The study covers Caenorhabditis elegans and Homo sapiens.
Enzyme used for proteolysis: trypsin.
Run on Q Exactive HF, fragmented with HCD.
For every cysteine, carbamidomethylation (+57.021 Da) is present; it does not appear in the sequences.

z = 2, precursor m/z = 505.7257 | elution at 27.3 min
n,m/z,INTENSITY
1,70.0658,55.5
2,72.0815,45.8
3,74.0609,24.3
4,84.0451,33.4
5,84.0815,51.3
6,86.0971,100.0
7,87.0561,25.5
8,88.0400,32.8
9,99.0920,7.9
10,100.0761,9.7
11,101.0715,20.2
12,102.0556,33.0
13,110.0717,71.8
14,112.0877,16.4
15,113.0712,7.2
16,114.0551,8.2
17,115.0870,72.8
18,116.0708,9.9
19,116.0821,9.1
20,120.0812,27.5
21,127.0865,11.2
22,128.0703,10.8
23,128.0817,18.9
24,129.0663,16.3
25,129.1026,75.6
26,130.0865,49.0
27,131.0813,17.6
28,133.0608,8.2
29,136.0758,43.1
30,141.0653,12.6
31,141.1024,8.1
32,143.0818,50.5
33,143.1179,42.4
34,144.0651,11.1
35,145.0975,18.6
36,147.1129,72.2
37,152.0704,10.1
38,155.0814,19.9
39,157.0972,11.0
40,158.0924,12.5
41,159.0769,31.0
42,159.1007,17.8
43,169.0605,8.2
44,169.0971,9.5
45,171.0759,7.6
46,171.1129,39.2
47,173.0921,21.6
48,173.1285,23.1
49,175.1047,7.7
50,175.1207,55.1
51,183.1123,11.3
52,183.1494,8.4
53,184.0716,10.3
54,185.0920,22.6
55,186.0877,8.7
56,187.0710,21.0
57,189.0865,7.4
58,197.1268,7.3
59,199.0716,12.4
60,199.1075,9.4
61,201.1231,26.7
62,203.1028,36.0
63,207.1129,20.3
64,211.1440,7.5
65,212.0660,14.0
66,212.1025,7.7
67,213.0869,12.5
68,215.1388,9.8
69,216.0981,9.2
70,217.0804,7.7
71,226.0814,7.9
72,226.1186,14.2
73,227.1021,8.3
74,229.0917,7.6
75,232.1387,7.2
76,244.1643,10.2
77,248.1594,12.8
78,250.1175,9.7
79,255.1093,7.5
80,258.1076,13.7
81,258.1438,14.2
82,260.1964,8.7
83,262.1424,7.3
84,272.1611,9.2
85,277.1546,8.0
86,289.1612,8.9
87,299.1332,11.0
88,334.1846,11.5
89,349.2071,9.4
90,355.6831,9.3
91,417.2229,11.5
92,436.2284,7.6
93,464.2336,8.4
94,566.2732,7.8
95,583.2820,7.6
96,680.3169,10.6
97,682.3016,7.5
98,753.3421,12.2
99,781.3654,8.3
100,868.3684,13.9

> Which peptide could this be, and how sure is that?
AADAW[Dioxidation]DTTK
Posterior probability: 0.90
Close rivals: none close

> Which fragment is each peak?
74.0609 → T immonium
84.0815 → K-NH3 immonium
88.0400 → D immonium
115.0870 → a2
129.1026 → y1-H2O
130.0865 → y1-NH3
143.0818 → b2
147.1129 → y1
248.1594 → y2
258.1076 → b3
349.2071 → y3
464.2336 → y4
682.3016 → y5
753.3421 → y6
868.3684 → y7

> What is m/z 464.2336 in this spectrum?
m/z 464.2336 is y4: the last 4 residues (DTTK), charge 1+.

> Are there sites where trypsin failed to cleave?
It has none.